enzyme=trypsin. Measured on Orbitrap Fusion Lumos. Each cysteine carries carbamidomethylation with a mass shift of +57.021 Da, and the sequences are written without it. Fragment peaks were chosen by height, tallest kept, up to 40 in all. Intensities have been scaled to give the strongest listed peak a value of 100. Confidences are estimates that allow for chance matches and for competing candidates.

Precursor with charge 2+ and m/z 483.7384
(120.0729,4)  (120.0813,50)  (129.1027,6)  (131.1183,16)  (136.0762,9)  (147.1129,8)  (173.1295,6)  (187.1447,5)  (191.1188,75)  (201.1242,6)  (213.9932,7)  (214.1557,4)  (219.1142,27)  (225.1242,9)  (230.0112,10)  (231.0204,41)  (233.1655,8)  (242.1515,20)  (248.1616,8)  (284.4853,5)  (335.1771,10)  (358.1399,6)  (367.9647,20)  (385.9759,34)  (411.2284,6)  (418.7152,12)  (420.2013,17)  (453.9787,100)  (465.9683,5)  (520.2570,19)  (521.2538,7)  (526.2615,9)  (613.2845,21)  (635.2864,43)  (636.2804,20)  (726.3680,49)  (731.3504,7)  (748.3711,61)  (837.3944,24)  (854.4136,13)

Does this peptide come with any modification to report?
Nope.

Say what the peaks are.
[(191.1188, "a2"), (748.3711, "y7"), (120.0813, "immonium F"), (635.2864, "y6"), (219.1142, "b2"), (520.2570, "y5"), (335.1771, "y3"), (147.1129, "y1"), (731.3504, "y7-17"), (129.1027, "y1-18"), (358.1399, "int(DANG)")]

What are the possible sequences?
AFIDANGMK
Certainty: 99%
Competing matches: none

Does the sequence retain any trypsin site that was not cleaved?
No, none.

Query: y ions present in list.
y1, y3, y5, y6 and y7.

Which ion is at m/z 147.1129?
m/z: 147.1129 | Ion: y1 | Description: the last residue (K), charge 1+